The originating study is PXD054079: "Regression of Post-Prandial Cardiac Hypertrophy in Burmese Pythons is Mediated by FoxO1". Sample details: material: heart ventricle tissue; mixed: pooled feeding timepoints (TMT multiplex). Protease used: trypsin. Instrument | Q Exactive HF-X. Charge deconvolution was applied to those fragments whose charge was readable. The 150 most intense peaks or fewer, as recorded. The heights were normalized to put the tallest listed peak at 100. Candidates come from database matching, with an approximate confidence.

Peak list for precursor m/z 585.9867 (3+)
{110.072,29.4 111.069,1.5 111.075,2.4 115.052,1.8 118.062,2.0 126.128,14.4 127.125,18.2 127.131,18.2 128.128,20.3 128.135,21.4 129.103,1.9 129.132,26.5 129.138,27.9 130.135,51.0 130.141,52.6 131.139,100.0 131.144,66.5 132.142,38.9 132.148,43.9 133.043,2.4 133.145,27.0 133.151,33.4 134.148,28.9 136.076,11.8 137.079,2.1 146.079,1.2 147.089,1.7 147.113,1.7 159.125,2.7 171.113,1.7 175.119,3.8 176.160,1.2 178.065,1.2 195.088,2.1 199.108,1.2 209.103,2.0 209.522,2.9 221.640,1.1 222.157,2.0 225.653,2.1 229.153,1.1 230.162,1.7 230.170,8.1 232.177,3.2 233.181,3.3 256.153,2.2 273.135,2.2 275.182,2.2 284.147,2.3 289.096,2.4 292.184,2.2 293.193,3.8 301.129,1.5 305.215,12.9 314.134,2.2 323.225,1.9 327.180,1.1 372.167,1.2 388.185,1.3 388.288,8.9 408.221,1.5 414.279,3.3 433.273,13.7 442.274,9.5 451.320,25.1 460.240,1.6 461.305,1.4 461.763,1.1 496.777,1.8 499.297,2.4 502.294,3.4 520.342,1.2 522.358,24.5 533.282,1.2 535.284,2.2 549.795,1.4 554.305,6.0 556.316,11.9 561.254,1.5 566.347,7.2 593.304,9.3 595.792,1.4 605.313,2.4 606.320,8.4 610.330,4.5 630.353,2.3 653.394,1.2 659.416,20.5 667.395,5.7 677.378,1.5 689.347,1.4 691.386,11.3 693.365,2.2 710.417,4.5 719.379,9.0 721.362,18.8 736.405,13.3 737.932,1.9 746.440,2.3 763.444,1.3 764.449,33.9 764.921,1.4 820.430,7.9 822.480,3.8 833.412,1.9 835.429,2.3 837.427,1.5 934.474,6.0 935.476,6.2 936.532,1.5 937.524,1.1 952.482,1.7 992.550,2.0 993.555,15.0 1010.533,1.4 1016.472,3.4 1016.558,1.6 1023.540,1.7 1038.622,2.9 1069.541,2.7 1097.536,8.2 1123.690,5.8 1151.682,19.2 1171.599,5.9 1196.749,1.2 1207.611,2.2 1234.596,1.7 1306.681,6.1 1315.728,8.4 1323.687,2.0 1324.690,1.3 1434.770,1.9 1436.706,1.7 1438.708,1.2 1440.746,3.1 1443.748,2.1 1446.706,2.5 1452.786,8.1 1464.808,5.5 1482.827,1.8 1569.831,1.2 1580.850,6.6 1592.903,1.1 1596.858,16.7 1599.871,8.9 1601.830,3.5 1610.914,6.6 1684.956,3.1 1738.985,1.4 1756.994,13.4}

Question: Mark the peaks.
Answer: 451.320 y1 +K[TMTpro] | 522.358 y2 +A | 659.416 y3 +H | 822.480 y4 +Y | 1323.687 y8 | 433.273 b1 +[TMTpro]-Q | 593.304 b2 +C[Carbamidomethyl] | 721.362 b3 +Q | 820.430 b4 +V | 934.474 b5 +N | 1097.536 b6 +Y | 1234.596 b7 +H | 693.365 a3 | 1069.541 a6 | 372.167 YHA internal | 110.072 immonium H | 133.043 immonium C(cam) | 136.076 immonium Y | 305.215 intact tag | 126.128 tag reporter | 127.125 tag reporter | 127.131 tag reporter | 128.128 tag reporter | 128.135 tag reporter | 129.132 tag reporter | 129.138 tag reporter | 130.135 tag reporter | 130.141 tag reporter | 131.139 tag reporter | 131.144 tag reporter | 132.142 tag reporter | 132.148 tag reporter | 133.145 tag reporter | 133.151 tag reporter | 134.148 tag reporter | 111.075 immonium H 13C | 137.079 immonium Y 13C | 935.476 b5 13C | 1324.690 y8 13C

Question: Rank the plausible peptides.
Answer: [TMTpro]-QC[Carbamidomethyl]QVNYHAK[TMTpro] - firm

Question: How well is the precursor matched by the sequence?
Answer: Taking 585.9867 as the calculated m/z, the error equals 0.0 ppm.

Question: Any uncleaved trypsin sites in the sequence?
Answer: No missed cleavages.

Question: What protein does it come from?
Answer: Solute carrier family 25 member 46 (SLC25A46, A0A9F2WFI3), residues 111 to 119.